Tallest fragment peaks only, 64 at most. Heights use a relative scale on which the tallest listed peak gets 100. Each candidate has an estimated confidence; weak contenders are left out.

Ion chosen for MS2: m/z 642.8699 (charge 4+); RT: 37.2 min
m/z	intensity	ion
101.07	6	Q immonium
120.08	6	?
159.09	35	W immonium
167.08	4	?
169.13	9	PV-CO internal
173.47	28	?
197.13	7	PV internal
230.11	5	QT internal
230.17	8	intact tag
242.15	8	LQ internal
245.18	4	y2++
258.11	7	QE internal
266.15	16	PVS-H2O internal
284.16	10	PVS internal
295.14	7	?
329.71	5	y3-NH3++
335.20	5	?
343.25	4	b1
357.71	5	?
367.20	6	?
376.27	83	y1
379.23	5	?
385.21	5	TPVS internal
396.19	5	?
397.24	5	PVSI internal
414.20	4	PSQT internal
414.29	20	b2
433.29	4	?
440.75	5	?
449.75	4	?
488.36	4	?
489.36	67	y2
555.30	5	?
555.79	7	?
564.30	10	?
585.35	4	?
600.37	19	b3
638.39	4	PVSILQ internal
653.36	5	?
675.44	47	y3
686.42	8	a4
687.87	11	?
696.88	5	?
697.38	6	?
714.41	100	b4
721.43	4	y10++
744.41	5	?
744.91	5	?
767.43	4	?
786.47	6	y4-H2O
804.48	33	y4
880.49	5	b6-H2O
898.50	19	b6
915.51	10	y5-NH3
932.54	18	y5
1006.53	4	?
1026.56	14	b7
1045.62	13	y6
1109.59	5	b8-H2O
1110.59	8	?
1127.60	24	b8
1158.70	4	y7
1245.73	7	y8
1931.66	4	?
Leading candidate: (+229.16)-LAWNPSQTPVSILQEWIK(+229.16) (99%)
Elemental formula: C115[13C]8H192N26[15N]2O31
Error: -0.5 ppm
Cleavages seen: 15 of 17
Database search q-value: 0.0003
Source protein: Alpha-glucuronidase (aguA, G0S1X2)
Protein positions: 493-510
Organism: Chaetomium thermophilum

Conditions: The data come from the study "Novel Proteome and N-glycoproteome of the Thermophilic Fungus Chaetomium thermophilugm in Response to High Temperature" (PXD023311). Derived from Thermochaetoides thermophila. The peptides come from proteins digested with trypsin. The mass spectrometer used was Q Exactive Plus, with HCD as the fragmentation method.